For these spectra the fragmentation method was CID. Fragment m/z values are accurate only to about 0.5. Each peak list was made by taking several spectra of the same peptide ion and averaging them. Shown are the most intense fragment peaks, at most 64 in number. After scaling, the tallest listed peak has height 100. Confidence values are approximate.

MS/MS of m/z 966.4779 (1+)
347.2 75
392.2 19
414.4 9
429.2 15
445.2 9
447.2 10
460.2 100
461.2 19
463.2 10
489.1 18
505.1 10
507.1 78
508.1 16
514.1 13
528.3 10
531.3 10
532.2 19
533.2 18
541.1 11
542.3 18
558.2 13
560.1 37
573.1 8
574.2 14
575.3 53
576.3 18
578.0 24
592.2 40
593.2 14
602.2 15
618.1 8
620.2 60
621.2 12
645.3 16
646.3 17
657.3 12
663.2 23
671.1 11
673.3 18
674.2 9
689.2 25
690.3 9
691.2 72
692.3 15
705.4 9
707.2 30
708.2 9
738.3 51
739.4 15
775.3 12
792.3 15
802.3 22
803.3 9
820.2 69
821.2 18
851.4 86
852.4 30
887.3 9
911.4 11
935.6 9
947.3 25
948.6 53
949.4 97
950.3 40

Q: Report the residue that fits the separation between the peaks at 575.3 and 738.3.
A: It works out to 163.0, which fits tyrosine (Y) (residue mass 163.1).

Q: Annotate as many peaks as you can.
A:
347.2,y3
460.2,y4
575.3,y5
738.3,y6
851.4,y7
392.2,b3
507.1,b4
620.2,b5
691.2,b6
820.2,b7
489.1,b4-H2O
602.2,b5-H2O
673.3,b6-H2O
802.3,b7-H2O
592.2,a5
792.3,a7
948.6,p-H2O
949.4,p-NH3
461.2,y4 iso1
508.1,b4 iso1
576.3,y5 iso1
621.2,b5 iso1
674.2,b6-H2O iso1
692.3,b6 iso1
739.4,y6 iso1
803.3,b7-H2O iso1
821.2,b7 iso1
852.4,y7 iso1

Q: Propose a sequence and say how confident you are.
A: DIYDIAEK, almost certain

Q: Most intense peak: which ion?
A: m/z 460.2 corresponds to y4, i.e. the last 4 residues (IAEK), charge 1+.

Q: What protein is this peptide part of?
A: Quinone-dependent D-lactate dehydrogenase (dld, P06149), residues 313 to 320.

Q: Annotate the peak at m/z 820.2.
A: The ion b7 gives the peak at m/z 820.2; it corresponds to the first 7 residues (DIYDIAE), charge 1+.